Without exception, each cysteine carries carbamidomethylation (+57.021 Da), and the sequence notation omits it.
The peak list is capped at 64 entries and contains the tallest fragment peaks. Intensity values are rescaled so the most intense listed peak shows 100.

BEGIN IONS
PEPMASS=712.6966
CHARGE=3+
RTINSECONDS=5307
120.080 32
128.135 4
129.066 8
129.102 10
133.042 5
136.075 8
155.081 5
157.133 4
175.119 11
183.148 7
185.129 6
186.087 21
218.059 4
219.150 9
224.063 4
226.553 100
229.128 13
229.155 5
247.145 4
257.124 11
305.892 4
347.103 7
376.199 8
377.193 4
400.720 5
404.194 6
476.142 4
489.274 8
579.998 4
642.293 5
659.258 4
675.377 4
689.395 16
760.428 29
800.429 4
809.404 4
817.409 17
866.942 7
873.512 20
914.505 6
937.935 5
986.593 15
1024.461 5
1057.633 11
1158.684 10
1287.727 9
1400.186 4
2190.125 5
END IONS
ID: GAGAFVCGEETALLASIEGKR
Conf.: 99%
Precursor error: -0.1 ppm; Bond coverage: 14 of 20; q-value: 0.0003; Protein match: 4Fe-4S dicluster domain-containing protein (CBS1_01715, A0ABX5QUE9); Specificity: one end was not made by the enzyme; Order not fixed by the main ion series: G1-A2, C7-E9, S16-I17, E18-K20
Peak assignments: 175.119 = y1 | 489.274 = y4 | 689.395 = y6 | 760.428 = y7 | 873.512 = y8 | 986.593 = y9 | 1057.633 = y10 | 1158.684 = y11 | 1287.727 = y12 | 817.409 = y15^2 | 866.942 = y16^2 | 129.066 = b2 | 186.087 = b3 | 257.124 = b4 | 404.194 = b5 | 229.128 = a4 | 376.199 = a5 | 157.133 = internal-AL-28 | 185.129 = internal-AL | 218.059 = internal-CG | 219.150 = internal-FV-28 | 247.145 = internal-FV | 347.103 = internal-CGE | 476.142 = internal-CGEE | 120.080 = immonium F | 133.042 = immonium C(cam)

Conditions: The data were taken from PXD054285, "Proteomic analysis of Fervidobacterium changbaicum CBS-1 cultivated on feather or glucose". Species sampled: Fervidobacterium changbaicum. Experimental condition: strain: CBS-1; genome: CP026721. Peptides were generated by digestion with trypsin. Source instrument: Orbitrap Exploris 480.